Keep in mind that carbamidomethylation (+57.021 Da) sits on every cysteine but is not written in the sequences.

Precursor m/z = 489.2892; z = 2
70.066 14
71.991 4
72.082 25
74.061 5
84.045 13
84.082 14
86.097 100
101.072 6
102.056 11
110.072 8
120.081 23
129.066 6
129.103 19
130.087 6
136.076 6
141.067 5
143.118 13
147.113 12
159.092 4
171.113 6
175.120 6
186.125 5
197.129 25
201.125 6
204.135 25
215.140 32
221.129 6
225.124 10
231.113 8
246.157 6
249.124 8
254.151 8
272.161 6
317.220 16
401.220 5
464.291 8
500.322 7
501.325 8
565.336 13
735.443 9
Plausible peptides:
1. ELGLTFLGK (99%)
PTMs: none
Molecular formula: C46H76N10O13
Theoretical neutral mass: 976.5593 Da
Share of listed intensity explained: 71%
Precursor neutral mass: 976.564 Da
Residues whose order the peaks leave open: E1-L2, G3-L4
Peak annotations:
mz,ion
147.113,y1
204.135,y2
317.220,y3
464.291,y4
565.336,y5
735.443,y7
129.103,y1-18
130.087,y1-17
186.125,y2-18
225.124,b2-18
102.056,a1
215.140,a2
272.161,a3
143.118,internal-LG-28
171.113,internal-LG
221.129,internal-TF-28
231.113,internal-TF-18
249.124,internal-TF
74.061,imm T
84.045,imm E-18
84.082,imm K-17
86.097,imm L/I
120.081,imm F

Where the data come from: Species listed for the study: Candidatus Kuenenia stuttgartensis and Candidatus Brocadia sapporoensis. Experimental condition: material: enrichment culture biomass. Proteolytic enzyme: trypsin. Acquisition: HCD on Q Exactive.